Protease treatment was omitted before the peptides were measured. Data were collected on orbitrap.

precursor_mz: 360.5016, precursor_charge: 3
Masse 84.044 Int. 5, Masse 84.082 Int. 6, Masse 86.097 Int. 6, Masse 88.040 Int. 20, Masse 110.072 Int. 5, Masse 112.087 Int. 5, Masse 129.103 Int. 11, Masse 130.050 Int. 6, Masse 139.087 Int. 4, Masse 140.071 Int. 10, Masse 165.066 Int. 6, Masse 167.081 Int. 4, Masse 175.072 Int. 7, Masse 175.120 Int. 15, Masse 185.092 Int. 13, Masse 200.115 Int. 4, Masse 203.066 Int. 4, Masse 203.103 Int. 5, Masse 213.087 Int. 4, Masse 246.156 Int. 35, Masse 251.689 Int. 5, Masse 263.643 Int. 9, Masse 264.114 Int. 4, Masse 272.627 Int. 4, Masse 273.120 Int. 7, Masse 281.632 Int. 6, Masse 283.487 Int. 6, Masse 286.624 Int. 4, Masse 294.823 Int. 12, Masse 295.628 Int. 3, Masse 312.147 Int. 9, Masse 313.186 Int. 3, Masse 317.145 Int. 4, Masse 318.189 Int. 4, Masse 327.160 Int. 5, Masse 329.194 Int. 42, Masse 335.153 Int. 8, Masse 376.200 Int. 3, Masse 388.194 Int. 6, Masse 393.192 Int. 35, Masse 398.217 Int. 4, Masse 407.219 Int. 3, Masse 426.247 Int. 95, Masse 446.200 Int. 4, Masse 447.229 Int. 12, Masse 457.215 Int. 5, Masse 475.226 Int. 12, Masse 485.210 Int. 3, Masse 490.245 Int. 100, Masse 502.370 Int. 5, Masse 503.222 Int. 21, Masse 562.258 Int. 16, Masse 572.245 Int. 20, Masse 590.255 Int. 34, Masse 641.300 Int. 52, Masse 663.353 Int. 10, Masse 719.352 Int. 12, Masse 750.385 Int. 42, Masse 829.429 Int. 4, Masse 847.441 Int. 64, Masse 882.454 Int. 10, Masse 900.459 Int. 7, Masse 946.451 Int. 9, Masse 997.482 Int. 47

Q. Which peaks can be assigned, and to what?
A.
y(1) +R 175.12
y(2) +A 246.16
y(3) +M[Oxidation] 393.19
y(4) +P 490.25
b(2) +DS 203.07
b(4) +RS 446.20
b(5) +G 503.22
b(6) +S 590.26
b(6)(2+) 295.63
y(3)-64 329.19
y(4)-64 426.25
y(9)-18 946.45
b(5)-18 485.21
b(6)-18 572.25
b(6)-18(2+) 286.62
b(7)-18(2+) 335.15
a(1) 88.04
a(2) 175.07
a(5) 475.23
a(6) 562.26
internal SRSG 388.19
immonium R-17 112.09

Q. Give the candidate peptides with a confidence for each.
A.
- DSRSGSPM[Oxidation]AR (99%)

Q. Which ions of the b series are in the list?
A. b2, b4, b5 and b6.

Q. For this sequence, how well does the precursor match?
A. The calculated value is m/z 360.5015, and the resulting error is +0.4 ppm.